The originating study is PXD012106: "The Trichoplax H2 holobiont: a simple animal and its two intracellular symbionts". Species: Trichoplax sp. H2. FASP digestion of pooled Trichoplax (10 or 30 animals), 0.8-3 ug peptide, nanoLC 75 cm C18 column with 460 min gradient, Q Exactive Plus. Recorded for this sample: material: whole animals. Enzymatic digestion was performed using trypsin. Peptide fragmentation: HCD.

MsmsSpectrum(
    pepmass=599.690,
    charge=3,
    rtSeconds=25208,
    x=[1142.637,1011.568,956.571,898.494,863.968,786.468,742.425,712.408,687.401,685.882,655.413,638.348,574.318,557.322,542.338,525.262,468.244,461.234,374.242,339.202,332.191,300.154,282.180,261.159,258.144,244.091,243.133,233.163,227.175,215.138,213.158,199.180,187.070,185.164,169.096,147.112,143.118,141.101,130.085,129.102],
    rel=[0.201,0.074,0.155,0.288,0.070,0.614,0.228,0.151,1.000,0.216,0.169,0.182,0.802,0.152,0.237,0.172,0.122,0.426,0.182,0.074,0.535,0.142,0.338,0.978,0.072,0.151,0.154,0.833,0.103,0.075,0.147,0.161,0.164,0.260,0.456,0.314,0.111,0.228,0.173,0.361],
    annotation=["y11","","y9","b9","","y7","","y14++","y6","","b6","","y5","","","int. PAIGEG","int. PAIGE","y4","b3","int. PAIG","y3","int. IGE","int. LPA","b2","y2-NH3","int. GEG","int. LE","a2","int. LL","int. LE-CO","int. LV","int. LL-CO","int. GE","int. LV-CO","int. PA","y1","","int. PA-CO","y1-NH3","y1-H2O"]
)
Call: FLLPAIGEGLVLLEGQK
Confidence in the match: 99%
Modified residues: none
Intensity explained: 89%
Bond coverage: 11 of 16
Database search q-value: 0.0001
From protein: Cytochrome P450 (TRIADDRAFT_54815, B3RT29)
Stretches of unproven order: F1-L2, P4-I6, G7-E8, G15-Q16